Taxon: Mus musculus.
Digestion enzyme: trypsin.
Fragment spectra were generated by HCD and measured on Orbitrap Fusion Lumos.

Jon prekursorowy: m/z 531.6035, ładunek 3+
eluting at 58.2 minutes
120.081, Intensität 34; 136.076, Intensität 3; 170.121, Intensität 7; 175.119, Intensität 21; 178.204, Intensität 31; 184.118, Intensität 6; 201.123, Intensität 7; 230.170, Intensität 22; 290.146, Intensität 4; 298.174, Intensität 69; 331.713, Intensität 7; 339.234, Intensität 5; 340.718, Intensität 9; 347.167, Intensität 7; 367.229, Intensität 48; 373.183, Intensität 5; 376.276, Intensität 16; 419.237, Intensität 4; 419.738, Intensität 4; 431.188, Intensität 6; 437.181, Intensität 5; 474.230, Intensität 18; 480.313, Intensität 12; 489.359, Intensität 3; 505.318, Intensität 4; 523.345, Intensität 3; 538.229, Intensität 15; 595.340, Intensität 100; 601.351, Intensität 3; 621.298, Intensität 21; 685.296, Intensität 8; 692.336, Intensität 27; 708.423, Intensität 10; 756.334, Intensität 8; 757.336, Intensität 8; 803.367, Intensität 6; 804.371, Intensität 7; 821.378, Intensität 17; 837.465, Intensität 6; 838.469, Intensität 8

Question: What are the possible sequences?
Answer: (tmt)-HLDIEAFTM(ox)DR
Estimated confidence: 99%
Could also be: none

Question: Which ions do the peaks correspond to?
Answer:
120.081 Imm-F
175.119 y1
184.118 b1²⁺
230.170 intact tag
290.146 y2
298.174 b3²⁺
339.234 a1
367.229 b1
373.183 y3-CH4SO
419.237 b5²⁺
419.738 b5²⁺ M+1
437.181 y3
474.230 y4-CH4SO
480.313 b2
538.229 y4
595.340 b3
621.298 y5-CH4SO
685.296 y5
692.336 y6-CH4SO
708.423 b4
756.334 y6
821.378 y7-CH4SO
837.465 b5

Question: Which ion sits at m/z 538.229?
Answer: Identity of m/z 538.229: y4 - the last 4 residues (TMDR), charge 1+.